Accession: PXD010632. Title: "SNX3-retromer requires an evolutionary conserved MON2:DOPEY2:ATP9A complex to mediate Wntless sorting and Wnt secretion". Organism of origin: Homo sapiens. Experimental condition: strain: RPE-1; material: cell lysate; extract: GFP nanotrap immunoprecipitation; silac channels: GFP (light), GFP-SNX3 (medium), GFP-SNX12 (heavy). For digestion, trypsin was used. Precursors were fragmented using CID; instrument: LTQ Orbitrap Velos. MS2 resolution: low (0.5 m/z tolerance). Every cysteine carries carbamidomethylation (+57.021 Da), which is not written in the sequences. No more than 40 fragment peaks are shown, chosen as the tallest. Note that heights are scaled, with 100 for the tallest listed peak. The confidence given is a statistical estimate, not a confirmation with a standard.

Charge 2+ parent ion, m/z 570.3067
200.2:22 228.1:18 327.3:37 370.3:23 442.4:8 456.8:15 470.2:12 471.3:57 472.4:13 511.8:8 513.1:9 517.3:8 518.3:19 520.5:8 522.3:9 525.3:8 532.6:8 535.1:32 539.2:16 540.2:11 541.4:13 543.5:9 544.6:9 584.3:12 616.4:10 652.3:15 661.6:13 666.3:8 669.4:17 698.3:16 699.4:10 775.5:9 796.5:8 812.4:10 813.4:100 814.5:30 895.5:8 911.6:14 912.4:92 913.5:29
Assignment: NLVDNITGQR[Label:13C(6)15N(4)] (confidence 0.99)
PTMs: a heavy SILAC label on R10
Molecular formula: C40[13C]6H80N12[15N]4O17
Explained intensity: 69%
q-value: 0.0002
Observed mass: 1138.599 Da
What each peak is: 200.2 a2+; 228.1 b2+; 327.3 b3+; 370.3 y3+; 456.8 y8++; 471.3 y4+; 472.4 y4+ 13C; 539.2 b5-NH3+; 584.3 y5+; 652.3 b6-NH3+; 669.4 b6+; 698.3 y6+; 699.4 y6+ 13C; 796.5 y7-NH3+; 813.4 y7+; 814.5 y7+ 13C; 895.5 y8-NH3+; 912.4 y8+; 913.5 y8+ 13C